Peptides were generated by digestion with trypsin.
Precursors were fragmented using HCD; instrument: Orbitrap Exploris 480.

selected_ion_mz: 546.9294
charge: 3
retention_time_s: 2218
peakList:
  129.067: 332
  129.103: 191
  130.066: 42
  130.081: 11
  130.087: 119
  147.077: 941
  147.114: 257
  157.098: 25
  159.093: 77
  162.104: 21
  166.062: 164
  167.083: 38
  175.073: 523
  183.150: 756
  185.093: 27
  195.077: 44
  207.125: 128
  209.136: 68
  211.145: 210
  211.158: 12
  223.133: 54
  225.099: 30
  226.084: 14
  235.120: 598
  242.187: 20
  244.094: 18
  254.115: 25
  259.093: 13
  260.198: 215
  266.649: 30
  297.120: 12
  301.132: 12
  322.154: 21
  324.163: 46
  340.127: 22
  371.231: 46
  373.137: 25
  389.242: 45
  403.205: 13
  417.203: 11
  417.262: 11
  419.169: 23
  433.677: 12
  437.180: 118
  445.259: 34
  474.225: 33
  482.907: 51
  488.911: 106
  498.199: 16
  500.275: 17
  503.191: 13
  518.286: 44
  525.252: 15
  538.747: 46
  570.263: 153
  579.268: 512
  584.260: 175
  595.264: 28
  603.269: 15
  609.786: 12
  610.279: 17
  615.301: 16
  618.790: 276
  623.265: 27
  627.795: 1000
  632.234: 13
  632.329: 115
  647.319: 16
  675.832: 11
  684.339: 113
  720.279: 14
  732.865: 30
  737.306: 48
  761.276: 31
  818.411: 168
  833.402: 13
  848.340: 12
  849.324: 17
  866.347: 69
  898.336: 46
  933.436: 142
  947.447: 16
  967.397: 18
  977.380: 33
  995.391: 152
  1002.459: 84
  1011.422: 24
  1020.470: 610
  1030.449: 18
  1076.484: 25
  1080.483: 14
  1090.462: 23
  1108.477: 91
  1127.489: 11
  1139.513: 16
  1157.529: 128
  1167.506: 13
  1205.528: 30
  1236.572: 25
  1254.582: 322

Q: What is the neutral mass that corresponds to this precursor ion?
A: 1637.766 Da, the result of (m/z minus 1.00728) times 3.

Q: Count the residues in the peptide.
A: The peptide has 14 residues.

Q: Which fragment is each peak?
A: y1 +K at 147.114, y2 +L at 260.198, y3 +E at 389.242, y4 +E at 518.286, y5 +N at 632.329, y6 +W at 818.411, y7 +D at 933.436, y8 +S at 1020.470, y9 +H at 1157.529, y9^2 at 579.268, y10 +P at 1254.582, y10^2 at 627.795, y11^2 +I at 684.339, y12^2 +P at 732.865, y12^3 at 488.911, b2 +SS at 175.073, y1-H2O at 129.103, y1-NH3 at 130.087, y2-H2O at 242.187, y3-H2O at 371.231, y4-H2O at 500.275, y5-NH3 at 615.301, y8-H2O at 1002.459, y9-H2O at 1139.513, y9-H2O^2 at 570.263, y10-H2O at 1236.572, y10-H2O^2 at 618.790, b3-H2O at 254.115, a2 at 147.077, int(SP-CO) at 157.098, int(SP-H2O) at 167.083, int(PI-CO) at 183.150, int(SP) at 185.093, int(PH-CO) at 207.125, int(PI) at 211.145, int(HS) at 225.099, int(NE-H2O) at 226.084, int(PH) at 235.120, int(NE) at 244.094, int(EE) at 259.093, int(WN) at 301.132, int(PHS) at 322.154, int(HSD) at 340.127, int(NEE) at 373.137, int(PHSD) at 437.180, int(PIPH) at 445.259, int(SDWN) at 503.191, int(PHSDW) at 623.265, int(PIPHSD) at 647.319, int(PHSDWN) at 737.306, Imm-W at 159.093

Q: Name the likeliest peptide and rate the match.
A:
1. SSPIPHSDWNEELK - 99%